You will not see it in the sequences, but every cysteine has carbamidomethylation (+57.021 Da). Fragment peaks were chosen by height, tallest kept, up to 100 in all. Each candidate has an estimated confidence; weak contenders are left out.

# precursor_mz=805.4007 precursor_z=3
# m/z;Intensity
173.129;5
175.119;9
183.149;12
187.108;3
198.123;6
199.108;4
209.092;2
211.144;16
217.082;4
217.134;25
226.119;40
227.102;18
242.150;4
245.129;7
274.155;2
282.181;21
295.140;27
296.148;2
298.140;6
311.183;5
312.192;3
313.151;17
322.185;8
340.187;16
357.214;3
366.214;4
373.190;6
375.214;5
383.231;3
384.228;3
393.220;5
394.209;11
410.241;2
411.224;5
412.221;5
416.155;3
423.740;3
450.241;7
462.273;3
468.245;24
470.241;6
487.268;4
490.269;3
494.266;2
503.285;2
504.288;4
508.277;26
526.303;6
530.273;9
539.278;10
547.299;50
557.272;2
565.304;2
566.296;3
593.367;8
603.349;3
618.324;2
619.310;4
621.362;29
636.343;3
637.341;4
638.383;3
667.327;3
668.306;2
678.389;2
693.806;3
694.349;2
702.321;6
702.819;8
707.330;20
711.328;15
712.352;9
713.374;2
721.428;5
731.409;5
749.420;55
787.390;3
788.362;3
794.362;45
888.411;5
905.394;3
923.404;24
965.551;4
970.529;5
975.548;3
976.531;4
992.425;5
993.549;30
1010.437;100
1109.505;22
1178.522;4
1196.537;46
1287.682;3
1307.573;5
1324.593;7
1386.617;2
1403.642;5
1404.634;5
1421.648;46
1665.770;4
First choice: PLAPEIQPFPQSVSESCPGAFR
Confidence: 99%
Runners-up: none found
Formula: C108H164N28O33S | Precursor mass error: +2.7 ppm | Share of listed intensity explained: 86% | Cleavages seen: 17 of 21 | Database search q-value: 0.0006 | Stretches of unproven order: P1-L2, P4-E5, P8-F9, G19-A20
Peak identities: y1 (175.119), a2 (183.149), int(SV) (187.108), int(QP-CO) (198.123), int(PE-CO) (199.108), int(PE-H2O) (209.092), b2 (211.144), int(SE) (217.082), int(PF-CO) (217.134), int(QP) (226.119), int(PE) (227.102), int(IQ) (242.150), int(PF) (245.129), y5^2 (274.155), b3 (282.181), int(PQS-H2O) (295.140), int(APE) (298.140), int(PQS) (313.151), y2 (322.185), int(PEI) (340.187), int(QPF) (373.190), y3-H2O (375.214), int(LAPE) (411.224), int(PQSV) (412.221), y4 (450.241), int(PEIQ) (468.245), int(QPFP) (470.241), b5-H2O (490.269), b5 (508.277), y5-NH3 (530.273), y5 (547.299), int(PFPQS) (557.272), a6 (593.367), b6-H2O (603.349), b6 (621.362), y13-H2O^2 (702.321), y13-NH3^2 (702.819), y6 (707.330), y13^2 (711.328), a7 (721.428), b7-H2O (731.409), b7 (749.420), y7 (794.362), y16-H2O^2 (888.411), y8-H2O (905.394), y8 (923.404), a9 (965.551), y9-H2O (992.425), b9 (993.549), y9 (1010.437), y10 (1109.505), y11-H2O (1178.522), y11 (1196.537), b12-H2O (1287.682), y12-NH3 (1307.573), y12 (1324.593), y13-H2O (1403.642), y13-NH3 (1404.634), y13 (1421.648), y15 (1665.770)

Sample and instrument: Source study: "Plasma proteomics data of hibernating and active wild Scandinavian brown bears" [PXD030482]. Organism of origin: Ursus arctos arctos. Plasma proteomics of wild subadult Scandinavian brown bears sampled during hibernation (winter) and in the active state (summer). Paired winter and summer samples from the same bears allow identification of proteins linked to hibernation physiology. Conditions of this sample: material: blood plasma (EDTA); extract: 50K MWCO filter permeate. Protein digestion was performed with trypsin. Acquired on Q Exactive HF with HCD.